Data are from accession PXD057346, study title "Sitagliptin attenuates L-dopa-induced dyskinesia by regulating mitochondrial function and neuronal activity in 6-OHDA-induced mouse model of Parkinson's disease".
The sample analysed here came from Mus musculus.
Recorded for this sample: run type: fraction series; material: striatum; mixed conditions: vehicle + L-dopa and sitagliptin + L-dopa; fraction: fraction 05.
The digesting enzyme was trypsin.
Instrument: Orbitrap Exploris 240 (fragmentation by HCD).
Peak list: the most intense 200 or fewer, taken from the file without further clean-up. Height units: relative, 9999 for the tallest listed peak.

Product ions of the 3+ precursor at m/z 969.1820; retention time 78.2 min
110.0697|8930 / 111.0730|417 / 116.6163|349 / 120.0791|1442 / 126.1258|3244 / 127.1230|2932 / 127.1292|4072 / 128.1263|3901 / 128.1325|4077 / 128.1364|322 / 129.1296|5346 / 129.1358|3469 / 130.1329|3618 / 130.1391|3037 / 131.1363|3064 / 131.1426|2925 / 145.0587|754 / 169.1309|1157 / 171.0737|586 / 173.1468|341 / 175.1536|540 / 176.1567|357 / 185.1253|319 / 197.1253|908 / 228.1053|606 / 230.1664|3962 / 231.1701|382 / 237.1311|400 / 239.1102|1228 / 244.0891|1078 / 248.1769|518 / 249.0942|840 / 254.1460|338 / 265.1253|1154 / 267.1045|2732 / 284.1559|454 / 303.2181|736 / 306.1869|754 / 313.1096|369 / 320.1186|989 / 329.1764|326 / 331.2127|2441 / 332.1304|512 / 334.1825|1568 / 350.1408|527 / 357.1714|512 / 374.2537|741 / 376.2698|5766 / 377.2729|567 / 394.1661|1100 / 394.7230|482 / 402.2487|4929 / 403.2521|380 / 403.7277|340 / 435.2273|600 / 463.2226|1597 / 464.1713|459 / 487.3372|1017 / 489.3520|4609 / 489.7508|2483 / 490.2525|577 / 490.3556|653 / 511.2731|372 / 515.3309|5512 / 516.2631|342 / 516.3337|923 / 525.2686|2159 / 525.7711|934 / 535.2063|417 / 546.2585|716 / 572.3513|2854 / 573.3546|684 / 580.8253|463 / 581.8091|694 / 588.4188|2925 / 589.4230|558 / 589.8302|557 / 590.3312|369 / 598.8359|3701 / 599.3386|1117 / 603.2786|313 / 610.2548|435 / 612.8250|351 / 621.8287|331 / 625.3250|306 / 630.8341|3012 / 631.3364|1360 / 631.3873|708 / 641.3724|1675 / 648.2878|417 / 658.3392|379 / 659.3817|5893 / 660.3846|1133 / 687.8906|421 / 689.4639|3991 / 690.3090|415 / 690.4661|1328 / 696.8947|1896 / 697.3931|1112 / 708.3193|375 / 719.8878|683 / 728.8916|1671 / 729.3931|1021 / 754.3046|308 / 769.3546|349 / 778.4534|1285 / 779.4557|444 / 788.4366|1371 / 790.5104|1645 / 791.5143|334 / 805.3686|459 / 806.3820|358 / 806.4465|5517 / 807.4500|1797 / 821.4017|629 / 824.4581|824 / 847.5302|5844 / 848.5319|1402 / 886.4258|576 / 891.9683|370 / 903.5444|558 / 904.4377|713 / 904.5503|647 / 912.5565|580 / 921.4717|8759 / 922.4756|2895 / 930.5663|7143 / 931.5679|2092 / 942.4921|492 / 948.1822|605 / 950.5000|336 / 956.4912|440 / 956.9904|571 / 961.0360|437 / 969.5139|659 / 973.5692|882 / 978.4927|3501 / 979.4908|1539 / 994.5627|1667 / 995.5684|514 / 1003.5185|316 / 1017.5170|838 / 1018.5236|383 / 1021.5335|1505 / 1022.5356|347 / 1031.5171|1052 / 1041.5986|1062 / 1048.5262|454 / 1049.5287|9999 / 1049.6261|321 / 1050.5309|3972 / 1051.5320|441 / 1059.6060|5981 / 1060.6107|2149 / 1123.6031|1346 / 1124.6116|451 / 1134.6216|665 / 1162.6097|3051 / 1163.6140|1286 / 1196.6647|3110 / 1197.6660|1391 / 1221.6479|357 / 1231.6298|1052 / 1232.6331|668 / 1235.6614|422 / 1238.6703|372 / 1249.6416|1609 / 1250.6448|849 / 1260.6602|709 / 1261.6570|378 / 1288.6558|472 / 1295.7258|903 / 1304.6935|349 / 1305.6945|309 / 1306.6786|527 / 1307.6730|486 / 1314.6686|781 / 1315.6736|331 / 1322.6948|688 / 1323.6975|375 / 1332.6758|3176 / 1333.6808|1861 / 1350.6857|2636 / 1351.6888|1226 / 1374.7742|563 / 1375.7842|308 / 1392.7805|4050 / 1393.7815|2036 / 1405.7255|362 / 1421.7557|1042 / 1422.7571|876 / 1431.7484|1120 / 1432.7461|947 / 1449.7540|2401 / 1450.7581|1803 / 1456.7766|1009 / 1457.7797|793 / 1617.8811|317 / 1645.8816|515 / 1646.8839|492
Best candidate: [+229.1629]-TAIGSFN[+0.9840]GALSTVPVHEM[+15.9949]GTTVIK[+229.1629]
Estimated confidence: firm
Other contenders: none close
Mods: a TMT 6/10/11-plex tag on the N-terminus, deamidation on N7, oxidation on M18 and a TMT 6/10/11-plex tag on K24 | Molecular formula: C123[13C]8H215N29[15N]2O40S | Error: -14.8 ppm | Share of listed intensity explained: 86% | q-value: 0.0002 | Precursor neutral mass: 2904.524 Da
What each peak is: immonium H 110.07, immonium H isotope 111.07, immonium F 120.08, reporter 126.13, reporter 127.12, reporter 127.13, reporter 128.13, reporter 128.13, reporter 128.14, reporter 129.13, reporter 129.14, reporter 130.13, reporter 130.14, reporter 131.14, reporter 131.14, internal GS 145.06, internal VP-CO 169.13, internal AI 185.13, internal VP 197.13, cleaved tag 230.17, cleaved tag isotope 231.17, internal VH 237.13, internal HE-CO 239.11, internal N[+0.9840]GA 244.09, internal HE-H2O 249.09, internal HE 267.10, a1 303.22, internal FN[+0.9840]G 320.12, internal AIGS 329.18, b1 331.21, internal PVH 334.18, internal N[+0.9840]GAL 357.17, a2 374.25, y1 376.27, y1 isotope 377.27, b2 402.25, b2 isotope 403.25, internal PVHE 463.22, a3 487.34, y2 489.35, y2 isotope 490.36, b3 515.33, b3 isotope 516.33, b4 572.35, b4 isotope 573.35, y3 588.42, y3 isotope 589.42, y9-CH4SO^2+ 598.84, y9-CH4SO^2+ isotope 599.34, internal PVHEM[+15.9949] 610.25, y9-H2O^2+ 621.83, y9^2+ 630.83, y9^2+ isotope 631.34, a5 631.39, b5-H2O 641.37, b5 659.38, b5 isotope 660.38, y4 689.46, y4 isotope 690.47, y11-CH4SO^2+ 696.89, y11-CH4SO^2+ isotope 697.39, y11-H2O^2+ 719.89, y11^2+ 728.89, y11^2+ isotope 729.39, a6 778.45, a6 isotope 779.46, b6-H2O 788.44, y5 790.51, y5 isotope 791.51, b6 806.45, b6 isotope 807.45, y6 847.53, y6 isotope 848.53, b16^2+ 891.97, b7-NH3 904.44, b7 921.47, b7 isotope 922.48, y7-CH4SO 930.57, y7-CH4SO isotope 931.57, a8 950.50, b17^2+ 956.49, b17^2+ isotope 956.99, b8 978.49, b8 isotope 979.49, y7 994.56, y7 isotope 995.57, a9 1021.53, a9 isotope 1022.54, b9-H2O 1031.52, b9 1049.53, b9 isotope 1050.53, b9 2nd isotope 1051.53, y8-CH4SO 1059.61, y8-CH4SO isotope 1060.61, y8 1123.60, y8 isotope 1124.61, a10 1134.62, b10 1162.61, b10 isotope 1163.61, y9-CH4SO 1196.66, y9-CH4SO isotope 1197.67, a11 1221.65, b11-H2O 1231.63, b11-H2O isotope 1232.63, b11 1249.64, b11 isotope 1250.64, y9 1260.66, y9 isotope 1261.66, y10-CH4SO 1295.73, a12 1322.69, a12 isotope 1323.70, b12-H2O 1332.68, b12-H2O isotope 1333.68, b12 1350.69, b12 isotope 1351.69, y11-CH4SO 1392.78, y11-CH4SO isotope 1393.78, a13 1421.76, a13 isotope 1422.76, b13-H2O 1431.75, b13-H2O isotope 1432.75, b13 1449.75, b13 isotope 1450.76, y11 1456.78, y11 isotope 1457.78, a15 1617.88, b15 1645.88, b15 isotope 1646.88